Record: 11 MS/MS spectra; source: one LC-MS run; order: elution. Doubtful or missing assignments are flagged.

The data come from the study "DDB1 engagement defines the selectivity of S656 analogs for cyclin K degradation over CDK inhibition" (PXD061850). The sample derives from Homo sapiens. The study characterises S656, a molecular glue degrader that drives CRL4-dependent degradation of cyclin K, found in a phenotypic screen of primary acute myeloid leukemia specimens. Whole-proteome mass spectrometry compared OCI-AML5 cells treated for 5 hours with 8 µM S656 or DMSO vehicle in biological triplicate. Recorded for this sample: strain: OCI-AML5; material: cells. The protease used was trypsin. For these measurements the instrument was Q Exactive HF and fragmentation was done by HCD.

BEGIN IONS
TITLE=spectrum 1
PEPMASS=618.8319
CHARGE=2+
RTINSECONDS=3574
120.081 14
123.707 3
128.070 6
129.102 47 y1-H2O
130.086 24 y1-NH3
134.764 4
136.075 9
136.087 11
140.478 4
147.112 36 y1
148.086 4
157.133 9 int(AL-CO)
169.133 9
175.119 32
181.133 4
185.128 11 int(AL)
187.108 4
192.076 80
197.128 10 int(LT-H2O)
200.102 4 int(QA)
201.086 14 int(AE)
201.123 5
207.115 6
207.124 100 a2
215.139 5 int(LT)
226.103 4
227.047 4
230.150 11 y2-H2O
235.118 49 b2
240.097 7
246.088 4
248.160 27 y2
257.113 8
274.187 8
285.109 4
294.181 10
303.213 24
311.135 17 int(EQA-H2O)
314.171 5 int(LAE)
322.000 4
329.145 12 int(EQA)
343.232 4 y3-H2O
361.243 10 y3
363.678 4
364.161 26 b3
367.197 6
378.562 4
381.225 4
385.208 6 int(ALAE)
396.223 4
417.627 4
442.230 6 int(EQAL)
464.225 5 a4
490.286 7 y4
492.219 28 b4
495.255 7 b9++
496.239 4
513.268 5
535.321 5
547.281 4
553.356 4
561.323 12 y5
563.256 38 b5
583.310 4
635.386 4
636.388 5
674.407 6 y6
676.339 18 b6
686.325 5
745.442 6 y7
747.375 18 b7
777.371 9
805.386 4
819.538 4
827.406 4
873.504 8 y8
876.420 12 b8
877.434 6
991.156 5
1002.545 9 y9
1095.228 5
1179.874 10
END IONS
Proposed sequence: [+26.0157]-AHEQALAELTK
Posterior probability: 90%
Alternative assignments: n/a
Precursor error: -1.4 ppm | Share of listed intensity explained: 61% | Bonds covered: 9 of 10 | Order not fixed by the main ion series: A1-H2

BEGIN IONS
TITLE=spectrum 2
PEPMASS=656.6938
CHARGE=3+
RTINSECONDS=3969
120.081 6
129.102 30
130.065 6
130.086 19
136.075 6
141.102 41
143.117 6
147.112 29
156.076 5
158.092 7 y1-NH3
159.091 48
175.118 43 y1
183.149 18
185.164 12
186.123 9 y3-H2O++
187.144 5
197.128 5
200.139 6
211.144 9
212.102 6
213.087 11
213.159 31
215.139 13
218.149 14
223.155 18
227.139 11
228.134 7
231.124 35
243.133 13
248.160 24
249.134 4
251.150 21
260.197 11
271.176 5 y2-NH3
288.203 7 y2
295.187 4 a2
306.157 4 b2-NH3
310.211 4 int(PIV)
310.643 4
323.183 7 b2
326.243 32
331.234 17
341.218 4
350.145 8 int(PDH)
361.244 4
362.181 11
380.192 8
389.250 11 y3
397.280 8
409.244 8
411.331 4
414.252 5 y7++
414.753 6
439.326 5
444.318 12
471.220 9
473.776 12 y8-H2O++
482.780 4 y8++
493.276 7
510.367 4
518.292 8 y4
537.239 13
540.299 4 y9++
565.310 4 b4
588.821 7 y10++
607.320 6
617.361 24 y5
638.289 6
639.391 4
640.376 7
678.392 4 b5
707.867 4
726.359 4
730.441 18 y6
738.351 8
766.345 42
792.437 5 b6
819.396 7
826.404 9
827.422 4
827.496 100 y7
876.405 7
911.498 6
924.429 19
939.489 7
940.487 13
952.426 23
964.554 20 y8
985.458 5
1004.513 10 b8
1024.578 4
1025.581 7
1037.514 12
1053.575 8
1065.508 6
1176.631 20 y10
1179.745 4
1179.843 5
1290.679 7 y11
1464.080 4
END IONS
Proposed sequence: KH[+57.0215]LEINPDHPIVETLR
Posterior probability: 35%
Alternative assignments: [+57.0215]-KHLEINPDHPIVETLR, 35%
Positional isomers that this scan does not fully resolve.

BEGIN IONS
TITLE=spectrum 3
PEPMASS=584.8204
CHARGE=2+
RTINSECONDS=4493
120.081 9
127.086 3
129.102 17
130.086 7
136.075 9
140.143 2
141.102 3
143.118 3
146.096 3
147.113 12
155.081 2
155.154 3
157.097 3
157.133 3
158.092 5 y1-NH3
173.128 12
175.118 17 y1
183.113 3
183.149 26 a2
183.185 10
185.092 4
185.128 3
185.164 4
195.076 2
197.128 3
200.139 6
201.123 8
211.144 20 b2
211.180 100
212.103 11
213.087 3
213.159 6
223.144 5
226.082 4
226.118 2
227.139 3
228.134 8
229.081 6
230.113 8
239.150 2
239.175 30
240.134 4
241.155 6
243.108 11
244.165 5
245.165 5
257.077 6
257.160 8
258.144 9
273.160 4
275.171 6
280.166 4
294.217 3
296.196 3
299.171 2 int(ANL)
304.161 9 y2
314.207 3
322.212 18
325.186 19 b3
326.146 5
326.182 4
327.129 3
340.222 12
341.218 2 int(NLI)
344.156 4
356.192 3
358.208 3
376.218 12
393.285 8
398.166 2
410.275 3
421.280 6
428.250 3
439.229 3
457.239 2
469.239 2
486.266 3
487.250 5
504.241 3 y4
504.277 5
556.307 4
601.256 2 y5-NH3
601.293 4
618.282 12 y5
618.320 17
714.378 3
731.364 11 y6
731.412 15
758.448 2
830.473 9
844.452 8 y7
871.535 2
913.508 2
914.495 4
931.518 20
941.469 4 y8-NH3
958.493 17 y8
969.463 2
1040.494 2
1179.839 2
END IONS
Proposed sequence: [+26.0157]-LANLINAEER
Posterior probability: 85%
Alternative assignments: n/a
Precursor error: +1.2 ppm | Share of listed intensity explained: 21% | Bonds covered: 7 of 9 | Order not fixed by the main ion series: L1-A2, A7-E8

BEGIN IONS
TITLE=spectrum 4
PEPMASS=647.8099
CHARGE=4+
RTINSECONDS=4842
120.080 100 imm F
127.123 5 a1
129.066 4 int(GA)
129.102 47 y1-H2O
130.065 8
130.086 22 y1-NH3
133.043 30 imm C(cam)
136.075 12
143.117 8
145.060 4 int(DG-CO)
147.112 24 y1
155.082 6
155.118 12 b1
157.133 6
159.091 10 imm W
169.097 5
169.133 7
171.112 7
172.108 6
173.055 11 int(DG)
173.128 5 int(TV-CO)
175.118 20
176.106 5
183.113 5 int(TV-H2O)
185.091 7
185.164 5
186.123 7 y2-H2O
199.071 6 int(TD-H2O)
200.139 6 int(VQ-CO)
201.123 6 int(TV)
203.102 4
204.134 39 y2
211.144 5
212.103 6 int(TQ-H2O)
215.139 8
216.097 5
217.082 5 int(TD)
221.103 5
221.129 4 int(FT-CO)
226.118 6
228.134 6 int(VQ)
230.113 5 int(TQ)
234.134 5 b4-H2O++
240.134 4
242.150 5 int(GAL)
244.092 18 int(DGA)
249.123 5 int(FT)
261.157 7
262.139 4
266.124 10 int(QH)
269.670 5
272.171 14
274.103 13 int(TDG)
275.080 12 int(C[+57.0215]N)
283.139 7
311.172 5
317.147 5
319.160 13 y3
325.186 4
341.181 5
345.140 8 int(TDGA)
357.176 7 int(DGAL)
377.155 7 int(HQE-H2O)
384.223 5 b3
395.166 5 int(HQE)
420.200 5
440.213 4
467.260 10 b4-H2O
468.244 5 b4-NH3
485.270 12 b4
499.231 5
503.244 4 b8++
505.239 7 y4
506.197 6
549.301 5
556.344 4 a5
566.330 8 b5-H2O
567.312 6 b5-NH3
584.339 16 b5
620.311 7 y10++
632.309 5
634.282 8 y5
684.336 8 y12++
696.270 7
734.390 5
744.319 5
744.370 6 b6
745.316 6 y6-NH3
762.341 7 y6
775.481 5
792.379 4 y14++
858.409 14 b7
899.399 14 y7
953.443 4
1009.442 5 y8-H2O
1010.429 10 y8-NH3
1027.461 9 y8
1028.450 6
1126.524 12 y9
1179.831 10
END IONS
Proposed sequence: [+26.0157]-KTQTVC[+57.0215]NFTDGALVQHQEWDGK
Posterior probability: 90%
Alternative assignments: n/a
Precursor error: -0.8 ppm | Share of listed intensity explained: 72% | Bonds covered: 18 of 21 | Order not fixed by the main ion series: T2-Q3, T9-D10, G11-A12

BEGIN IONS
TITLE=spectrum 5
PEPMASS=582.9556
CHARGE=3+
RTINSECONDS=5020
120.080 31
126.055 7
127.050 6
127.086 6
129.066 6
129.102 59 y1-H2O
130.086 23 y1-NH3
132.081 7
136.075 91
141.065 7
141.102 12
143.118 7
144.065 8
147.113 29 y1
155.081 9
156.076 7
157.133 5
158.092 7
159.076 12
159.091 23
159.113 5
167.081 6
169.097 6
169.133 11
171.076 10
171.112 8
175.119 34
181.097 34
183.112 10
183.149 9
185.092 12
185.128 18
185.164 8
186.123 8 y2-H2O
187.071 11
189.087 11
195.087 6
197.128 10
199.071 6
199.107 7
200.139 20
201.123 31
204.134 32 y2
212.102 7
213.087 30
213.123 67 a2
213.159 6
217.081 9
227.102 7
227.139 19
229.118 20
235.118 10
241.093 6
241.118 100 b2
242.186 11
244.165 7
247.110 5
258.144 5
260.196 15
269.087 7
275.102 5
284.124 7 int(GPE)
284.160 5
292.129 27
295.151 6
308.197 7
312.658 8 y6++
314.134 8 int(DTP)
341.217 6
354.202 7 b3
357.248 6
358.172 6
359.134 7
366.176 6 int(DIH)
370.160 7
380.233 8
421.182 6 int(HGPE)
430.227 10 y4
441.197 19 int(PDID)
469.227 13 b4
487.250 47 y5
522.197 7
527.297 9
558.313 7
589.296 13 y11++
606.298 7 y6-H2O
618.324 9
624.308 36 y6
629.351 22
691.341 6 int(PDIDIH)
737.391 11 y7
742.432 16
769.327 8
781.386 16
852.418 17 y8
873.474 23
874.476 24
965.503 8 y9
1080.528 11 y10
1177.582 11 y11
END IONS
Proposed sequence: [+26.0157]-VDIDTPDIDIHGPEGK
Posterior probability: 85%
Alternative assignments: n/a
Precursor error: -1.3 ppm | Share of listed intensity explained: 38% | Bonds covered: 13 of 15 | Order not fixed by the main ion series: V1-D2, P13-E14

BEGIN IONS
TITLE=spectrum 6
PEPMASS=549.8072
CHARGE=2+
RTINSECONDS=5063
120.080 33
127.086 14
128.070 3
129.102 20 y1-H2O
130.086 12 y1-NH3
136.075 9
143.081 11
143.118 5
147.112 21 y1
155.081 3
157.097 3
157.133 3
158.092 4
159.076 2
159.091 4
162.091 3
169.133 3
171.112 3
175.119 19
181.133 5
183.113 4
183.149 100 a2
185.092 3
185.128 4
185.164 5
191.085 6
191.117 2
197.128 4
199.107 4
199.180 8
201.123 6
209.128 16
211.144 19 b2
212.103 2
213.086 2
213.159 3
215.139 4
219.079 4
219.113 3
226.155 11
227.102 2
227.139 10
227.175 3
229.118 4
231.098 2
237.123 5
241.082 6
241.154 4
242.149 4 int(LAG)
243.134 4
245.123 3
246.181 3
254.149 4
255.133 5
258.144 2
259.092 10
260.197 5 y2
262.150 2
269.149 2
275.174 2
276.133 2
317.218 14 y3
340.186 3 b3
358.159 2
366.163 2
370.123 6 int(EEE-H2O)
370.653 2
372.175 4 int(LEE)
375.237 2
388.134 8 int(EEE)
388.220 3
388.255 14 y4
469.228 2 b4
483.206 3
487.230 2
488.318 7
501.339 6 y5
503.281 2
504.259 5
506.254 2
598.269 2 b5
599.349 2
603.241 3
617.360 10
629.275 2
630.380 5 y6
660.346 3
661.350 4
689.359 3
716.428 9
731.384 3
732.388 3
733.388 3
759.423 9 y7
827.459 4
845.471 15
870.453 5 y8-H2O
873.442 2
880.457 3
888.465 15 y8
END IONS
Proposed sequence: [+26.0157]-ALEEELAGLK
Posterior probability: 85%
Alternative assignments: n/a
Precursor error: +2.7 ppm | Share of listed intensity explained: 41% | Bonds covered: 8 of 9 | Order not fixed by the main ion series: A1-L2

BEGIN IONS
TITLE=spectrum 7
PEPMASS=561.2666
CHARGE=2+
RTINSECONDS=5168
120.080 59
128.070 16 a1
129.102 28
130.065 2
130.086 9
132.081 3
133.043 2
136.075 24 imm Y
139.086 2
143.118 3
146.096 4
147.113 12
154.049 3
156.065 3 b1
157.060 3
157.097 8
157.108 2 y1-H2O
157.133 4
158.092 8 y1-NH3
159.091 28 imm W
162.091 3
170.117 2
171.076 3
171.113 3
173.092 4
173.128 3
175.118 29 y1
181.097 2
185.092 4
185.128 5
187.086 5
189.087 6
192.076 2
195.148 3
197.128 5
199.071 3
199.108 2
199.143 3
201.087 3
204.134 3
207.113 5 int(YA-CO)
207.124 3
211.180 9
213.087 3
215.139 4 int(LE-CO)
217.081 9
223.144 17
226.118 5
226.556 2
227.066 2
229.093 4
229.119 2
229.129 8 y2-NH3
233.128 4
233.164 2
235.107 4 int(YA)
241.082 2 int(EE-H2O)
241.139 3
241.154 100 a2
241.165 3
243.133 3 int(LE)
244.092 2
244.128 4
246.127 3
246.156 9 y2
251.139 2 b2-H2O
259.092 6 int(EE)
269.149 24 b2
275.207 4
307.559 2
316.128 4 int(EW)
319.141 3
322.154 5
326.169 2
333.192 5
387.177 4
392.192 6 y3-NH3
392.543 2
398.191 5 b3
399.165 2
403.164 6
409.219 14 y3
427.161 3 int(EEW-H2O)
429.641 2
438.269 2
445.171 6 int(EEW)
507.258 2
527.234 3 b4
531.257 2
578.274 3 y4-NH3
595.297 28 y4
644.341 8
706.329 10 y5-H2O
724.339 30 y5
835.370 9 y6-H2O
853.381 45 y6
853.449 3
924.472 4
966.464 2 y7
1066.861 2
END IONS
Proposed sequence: [+26.0157]-ELEEWYAR
Posterior probability: 90%
Alternative assignments: n/a
Precursor error: -0.2 ppm | Share of listed intensity explained: 56% | Bonds covered: 7 of 7 | Order not fixed by the main ion series: none

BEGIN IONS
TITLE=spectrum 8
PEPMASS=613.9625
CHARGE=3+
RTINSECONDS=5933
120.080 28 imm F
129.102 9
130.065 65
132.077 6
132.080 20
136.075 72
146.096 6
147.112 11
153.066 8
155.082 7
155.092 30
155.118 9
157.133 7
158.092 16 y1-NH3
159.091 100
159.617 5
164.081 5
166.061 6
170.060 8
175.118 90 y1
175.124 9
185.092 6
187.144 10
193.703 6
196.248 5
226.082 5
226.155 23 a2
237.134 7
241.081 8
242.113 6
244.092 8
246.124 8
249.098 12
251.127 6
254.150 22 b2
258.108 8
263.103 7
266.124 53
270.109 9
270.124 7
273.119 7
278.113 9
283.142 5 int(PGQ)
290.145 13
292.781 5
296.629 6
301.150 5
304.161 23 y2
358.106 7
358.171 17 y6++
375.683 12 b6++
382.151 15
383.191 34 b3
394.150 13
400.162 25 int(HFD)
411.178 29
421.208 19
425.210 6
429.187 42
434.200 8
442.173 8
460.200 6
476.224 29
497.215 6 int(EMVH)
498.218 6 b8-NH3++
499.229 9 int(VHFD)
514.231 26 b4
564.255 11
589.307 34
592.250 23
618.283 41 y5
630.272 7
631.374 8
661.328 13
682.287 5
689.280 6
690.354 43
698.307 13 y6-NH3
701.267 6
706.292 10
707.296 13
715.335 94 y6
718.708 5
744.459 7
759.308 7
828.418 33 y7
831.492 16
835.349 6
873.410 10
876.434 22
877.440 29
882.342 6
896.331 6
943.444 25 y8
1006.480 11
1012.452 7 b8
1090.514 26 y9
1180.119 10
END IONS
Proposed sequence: [+26.0157]-INEMVHFDLPGQEER
Posterior probability: 90%
Alternative assignments: n/a
Precursor error: +1.9 ppm | Share of listed intensity explained: 35% | Bonds covered: 10 of 14 | Order not fixed by the main ion series: I1-N2, V5-H6, G11-E13

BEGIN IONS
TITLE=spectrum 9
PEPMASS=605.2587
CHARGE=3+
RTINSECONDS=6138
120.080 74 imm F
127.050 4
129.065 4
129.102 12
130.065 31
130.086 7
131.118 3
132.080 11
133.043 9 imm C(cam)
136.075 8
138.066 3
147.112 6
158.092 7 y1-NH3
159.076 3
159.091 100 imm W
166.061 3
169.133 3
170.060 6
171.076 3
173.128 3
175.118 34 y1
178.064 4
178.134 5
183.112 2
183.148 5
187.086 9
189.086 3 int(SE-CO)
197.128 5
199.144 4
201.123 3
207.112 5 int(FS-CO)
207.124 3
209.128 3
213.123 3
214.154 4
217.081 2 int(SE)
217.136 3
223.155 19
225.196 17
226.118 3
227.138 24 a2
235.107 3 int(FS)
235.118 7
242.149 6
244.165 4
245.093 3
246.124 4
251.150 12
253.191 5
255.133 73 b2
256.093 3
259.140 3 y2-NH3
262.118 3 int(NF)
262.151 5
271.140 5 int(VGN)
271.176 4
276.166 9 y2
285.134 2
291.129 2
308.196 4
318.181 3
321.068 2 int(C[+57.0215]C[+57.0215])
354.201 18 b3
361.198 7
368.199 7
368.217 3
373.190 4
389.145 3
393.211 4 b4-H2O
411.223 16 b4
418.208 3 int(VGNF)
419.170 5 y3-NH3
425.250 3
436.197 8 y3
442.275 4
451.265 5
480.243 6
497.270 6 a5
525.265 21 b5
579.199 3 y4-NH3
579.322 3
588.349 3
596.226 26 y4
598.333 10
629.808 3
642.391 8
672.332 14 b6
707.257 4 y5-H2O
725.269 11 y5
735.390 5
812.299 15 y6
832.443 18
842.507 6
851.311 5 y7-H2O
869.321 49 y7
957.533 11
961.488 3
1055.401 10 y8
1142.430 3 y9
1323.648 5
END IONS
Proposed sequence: [+26.0157]-LDVGNFSWGSEC[+57.0215]C[+57.0215]TR
Posterior probability: 90%
Alternative assignments: n/a
Precursor error: -0.9 ppm | Share of listed intensity explained: 60% | Bonds covered: 13 of 14 | Order not fixed by the main ion series: L1-D2

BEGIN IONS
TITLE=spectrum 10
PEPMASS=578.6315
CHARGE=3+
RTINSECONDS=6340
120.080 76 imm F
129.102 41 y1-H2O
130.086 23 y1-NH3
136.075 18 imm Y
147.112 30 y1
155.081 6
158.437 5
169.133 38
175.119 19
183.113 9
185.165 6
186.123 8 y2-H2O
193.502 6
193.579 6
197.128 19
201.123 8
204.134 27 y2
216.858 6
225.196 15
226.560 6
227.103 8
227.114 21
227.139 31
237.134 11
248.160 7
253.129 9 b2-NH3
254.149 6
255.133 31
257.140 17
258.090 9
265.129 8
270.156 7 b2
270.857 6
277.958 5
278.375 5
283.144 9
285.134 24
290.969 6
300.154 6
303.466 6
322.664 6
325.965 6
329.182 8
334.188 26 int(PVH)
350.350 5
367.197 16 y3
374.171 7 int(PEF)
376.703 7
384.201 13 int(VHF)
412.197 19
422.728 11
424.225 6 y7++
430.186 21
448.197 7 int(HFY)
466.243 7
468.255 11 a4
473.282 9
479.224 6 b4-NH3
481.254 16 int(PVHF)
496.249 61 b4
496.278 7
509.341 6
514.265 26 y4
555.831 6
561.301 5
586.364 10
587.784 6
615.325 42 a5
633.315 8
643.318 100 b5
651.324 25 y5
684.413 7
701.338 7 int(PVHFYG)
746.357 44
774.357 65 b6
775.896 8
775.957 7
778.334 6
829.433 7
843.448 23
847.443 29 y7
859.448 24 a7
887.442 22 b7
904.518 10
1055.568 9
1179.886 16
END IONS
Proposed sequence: [+26.0157]-SRPEFMLPVHFYGK
Posterior probability: 90%
Alternative assignments: n/a
Precursor error: -1.9 ppm | Share of listed intensity explained: 54% | Bonds covered: 10 of 13 | Order not fixed by the main ion series: S1-R2, P3-E4, P8-V9

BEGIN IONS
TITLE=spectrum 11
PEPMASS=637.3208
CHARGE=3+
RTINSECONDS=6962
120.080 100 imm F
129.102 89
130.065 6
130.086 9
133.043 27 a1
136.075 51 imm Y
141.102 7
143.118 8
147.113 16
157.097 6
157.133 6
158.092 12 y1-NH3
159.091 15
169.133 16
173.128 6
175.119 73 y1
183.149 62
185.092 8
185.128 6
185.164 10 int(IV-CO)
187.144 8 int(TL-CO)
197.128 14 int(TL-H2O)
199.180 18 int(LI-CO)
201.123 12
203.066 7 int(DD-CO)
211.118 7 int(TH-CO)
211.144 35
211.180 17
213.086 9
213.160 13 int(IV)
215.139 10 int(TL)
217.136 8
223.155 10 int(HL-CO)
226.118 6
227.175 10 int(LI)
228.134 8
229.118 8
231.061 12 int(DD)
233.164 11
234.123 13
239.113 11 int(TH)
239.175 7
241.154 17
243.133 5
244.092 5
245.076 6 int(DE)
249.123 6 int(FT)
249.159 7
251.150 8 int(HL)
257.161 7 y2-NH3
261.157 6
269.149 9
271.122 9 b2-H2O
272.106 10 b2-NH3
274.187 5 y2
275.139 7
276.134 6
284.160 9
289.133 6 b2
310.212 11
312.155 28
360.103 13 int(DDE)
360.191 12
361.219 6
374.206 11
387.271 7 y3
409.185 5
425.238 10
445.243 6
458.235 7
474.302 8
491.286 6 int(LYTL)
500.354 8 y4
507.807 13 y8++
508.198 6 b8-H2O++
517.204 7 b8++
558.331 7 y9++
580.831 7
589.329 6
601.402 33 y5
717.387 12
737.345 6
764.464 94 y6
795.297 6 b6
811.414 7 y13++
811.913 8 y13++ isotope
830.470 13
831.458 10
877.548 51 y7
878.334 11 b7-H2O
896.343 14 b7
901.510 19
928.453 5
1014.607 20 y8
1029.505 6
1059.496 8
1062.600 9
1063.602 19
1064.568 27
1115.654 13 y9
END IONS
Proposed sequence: C[+57.0215]KDDEFTHLYTLIVR
Posterior probability: 98%
Alternative assignments: n/a
Precursor error: +0.1 ppm | Share of listed intensity explained: 52% | Bonds covered: 10 of 14 | Order not fixed by the main ion series: C1-K2, D3-F6